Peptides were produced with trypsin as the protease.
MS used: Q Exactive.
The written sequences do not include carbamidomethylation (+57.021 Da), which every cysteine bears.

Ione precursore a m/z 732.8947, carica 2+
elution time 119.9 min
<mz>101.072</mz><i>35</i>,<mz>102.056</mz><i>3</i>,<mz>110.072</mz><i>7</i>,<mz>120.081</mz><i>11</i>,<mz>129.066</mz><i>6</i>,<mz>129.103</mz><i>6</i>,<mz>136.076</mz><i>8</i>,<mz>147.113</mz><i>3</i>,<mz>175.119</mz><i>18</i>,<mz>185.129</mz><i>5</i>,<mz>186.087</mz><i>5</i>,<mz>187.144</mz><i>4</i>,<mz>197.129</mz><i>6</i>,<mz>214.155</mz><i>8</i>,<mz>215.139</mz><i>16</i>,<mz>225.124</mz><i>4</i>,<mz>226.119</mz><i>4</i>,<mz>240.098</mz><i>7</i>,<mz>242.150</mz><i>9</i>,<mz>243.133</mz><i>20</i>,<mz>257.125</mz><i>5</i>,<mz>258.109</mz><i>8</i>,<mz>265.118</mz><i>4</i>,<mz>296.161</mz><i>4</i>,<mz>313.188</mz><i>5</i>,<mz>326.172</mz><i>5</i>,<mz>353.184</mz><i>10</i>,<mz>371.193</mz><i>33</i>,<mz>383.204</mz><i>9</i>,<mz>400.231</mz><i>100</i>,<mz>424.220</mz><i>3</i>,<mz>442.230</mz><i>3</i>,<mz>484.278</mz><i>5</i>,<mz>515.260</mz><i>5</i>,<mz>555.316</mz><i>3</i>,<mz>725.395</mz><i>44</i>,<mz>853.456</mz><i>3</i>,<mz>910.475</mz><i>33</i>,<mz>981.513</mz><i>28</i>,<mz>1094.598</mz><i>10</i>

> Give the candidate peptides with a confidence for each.
LEQLAGQPLDPQR
Probability: 99%

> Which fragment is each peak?
101.072 imm(Q), 102.056 imm(E), 129.066 int. AG, 175.119 y1+, 185.129 int. LA, 186.087 int. GQ, 214.155 int. QL-CO, 215.139 a2+, 225.124 b2-H2O+, 226.119 int. QP, 240.098 int. EQ-H2O, 242.150 int. QL, 243.133 b2+, 257.125 int. AGQ, 258.109 int. EQ, 313.188 int. QLA, 326.172 int. PLD, 353.184 b3-H2O+, 371.193 b3+, 383.204 y3-NH3+, 400.231 y3+, 442.230 int. EQLA, 484.278 b4+, 515.260 y4+, 555.316 b5+, 725.395 y6+, 853.456 y7+, 910.475 y8+, 981.513 y9+, 1094.598 y10+

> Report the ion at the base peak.
What appears at m/z 400.231 is y3+, namely the last 3 residues (PQR), charge 1+.

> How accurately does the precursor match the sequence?
The error is +1.1 ppm relative to the theoretical m/z of 732.8939.